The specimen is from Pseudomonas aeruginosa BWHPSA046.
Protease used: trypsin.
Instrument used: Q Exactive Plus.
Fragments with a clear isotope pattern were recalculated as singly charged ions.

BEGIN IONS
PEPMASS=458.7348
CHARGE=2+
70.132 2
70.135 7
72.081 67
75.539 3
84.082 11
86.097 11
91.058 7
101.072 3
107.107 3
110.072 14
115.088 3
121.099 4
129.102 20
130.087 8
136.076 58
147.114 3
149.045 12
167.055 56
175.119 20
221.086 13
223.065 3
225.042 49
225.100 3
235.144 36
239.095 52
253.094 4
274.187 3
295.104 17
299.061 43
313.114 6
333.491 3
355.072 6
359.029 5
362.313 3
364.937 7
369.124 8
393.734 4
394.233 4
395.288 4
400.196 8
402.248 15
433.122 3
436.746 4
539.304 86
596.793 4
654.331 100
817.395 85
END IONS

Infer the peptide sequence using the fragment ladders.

The precursor is at m/z 458.7348, its charge is 2+, and its neutral mass is 915.455 Da.

The y ions, taken from the C-terminus, build up from water plus a proton (19.018):
y1 175.119: +156.101 = R
y2 274.187: +99.068 = V
y3 402.248: +128.061 = Q
y4 539.304: +137.056 = H
y5 654.331: +115.027 = D
y6 817.395: +163.064 = Y
What remains between the final y ion and the whole peptide (MH+)? 99.07 = V

The peptide comes out as VYDHQVR, calculated mass 915.456 Da.

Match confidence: high
Ion assignments: 175.119: y1, 274.187: y2, 402.248: y3, 539.304: y4, 654.331: y5, 817.395: y6, 400.196: y6-H2O²⁺, 235.144: a2, 225.100: internal DH-CO, 253.094: internal DH, 72.081: immonium V, 101.072: immonium Q, 110.072: immonium H, 136.076: immonium Y